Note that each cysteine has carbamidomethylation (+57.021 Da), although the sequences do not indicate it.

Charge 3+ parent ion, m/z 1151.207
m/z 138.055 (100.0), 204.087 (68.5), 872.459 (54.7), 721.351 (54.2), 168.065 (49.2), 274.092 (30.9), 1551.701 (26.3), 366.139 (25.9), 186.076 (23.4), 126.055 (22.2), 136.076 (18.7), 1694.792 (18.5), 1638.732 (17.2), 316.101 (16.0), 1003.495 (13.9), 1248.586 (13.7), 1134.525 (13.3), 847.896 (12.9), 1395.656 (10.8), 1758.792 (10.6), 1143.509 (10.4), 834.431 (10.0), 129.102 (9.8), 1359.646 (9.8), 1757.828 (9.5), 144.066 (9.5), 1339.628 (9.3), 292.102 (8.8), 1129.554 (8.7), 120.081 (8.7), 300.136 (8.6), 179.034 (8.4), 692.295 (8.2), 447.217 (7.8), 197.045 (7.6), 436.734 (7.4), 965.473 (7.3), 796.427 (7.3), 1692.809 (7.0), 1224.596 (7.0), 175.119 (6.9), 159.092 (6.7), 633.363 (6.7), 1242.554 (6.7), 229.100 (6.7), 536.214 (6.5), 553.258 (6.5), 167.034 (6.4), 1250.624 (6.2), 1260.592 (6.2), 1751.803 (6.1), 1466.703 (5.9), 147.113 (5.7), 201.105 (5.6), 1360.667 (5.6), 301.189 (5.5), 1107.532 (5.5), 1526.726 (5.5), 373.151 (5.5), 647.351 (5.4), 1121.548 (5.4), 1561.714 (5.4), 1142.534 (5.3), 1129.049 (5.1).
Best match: KYDLIYYDDAVDSPVPMAFNMMPQGSSGALR
Est. probability: 0.90
Calculated monoisotopic mass: 3450.5934 Da
Share of listed intensity explained: 28%
Bonds covered: 14 of 30
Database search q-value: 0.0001
Source protein: Alpha-2-macroglobulin (LOC127362918, A0A8P4JXG0)
Taxon: Dicentrarchus labrax
Precursor neutral mass: 3450.599 Da
Interpreted peaks:
- 175.119: y1
- 647.351: y7
- 872.459: y9
- 436.734: y9 2+
- 1003.495: y10
- 1134.525: y11
- 1248.586: y12
- 1395.656: y13
- 1466.703: y14
- 1694.792: y16
- 847.896: y16 2+
- 633.363: b5
- 796.427: b6
- 1260.592: b10
- 1359.646: b11
- 1561.714: b13
- 1757.828: b15
- 1242.554: b10-H2O
- 300.136: int. PMA
- 692.295: int. PMAFNM
- 120.081: imm(F)
- 136.076: imm(Y)

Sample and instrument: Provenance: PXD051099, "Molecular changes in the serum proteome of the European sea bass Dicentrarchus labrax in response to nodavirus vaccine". Taxonomy: Dicentrarchus labrax. Protein cleavage by trypsin. Recorded on Orbitrap Exploris 480.